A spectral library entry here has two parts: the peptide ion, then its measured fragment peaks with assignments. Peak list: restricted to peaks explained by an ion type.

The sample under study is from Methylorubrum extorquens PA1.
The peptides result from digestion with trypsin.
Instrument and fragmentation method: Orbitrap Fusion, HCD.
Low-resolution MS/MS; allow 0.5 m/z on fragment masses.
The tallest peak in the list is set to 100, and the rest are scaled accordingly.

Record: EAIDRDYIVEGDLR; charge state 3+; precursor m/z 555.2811
"288.15","100" (y_2)
"688.39","51" (y_6)
"589.38","50" (y_5)
"845.42","42" (b_7-H2O)
"682.47","33" (b_6-H2O)
"136.10","30" (imm(Y))
"863.55","25" (b_7)
"460.29","24" (y_4)
"958.52","21" (b_8-H2O)
"768.31","18" (y_13²⁺)
"175.23","17" (y_1)
"732.47","13" (y_12²⁺)
"201.17","12" (b_2)
"482.85","11" (y_8²⁺)
Conf.: 99%

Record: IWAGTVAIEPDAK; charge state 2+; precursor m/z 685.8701
"272.16","100" (a_2)
"430.15","88" (y_4)
"129.18","76" (y_1-H2O)
"300.20","60" (b_2)
"743.53","48" (y_7)
"1071.61","45" (y_11)
"676.67","38" (p-H2O²⁺)
"842.57","37" (y_8)
"159.08","32" (imm(W))
"1000.61","31" (y_10)
"218.09","29" (y_2)
"559.13","28" (y_5)
Conf.: 99%

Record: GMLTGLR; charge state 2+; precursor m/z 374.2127
"446.25","100" (y_4)
"559.37","83" (y_5)
"161.03","75" (a_2)
"175.05","52" (y_1)
"189.07","41" (b_2)
"288.00","41" (y_2)
"345.14","36" (y_3)
"560.45","33" (y_5 iso1)
"447.21","26" (y_4 iso1)
"429.19","12" (y_4-NH3)
"302.12","10" (b_3)
"157.13","9" (y_1-H2O)
"171.18","8" (b_2-H2O)
"385.20","8" (b_4-H2O)
Conf.: 99%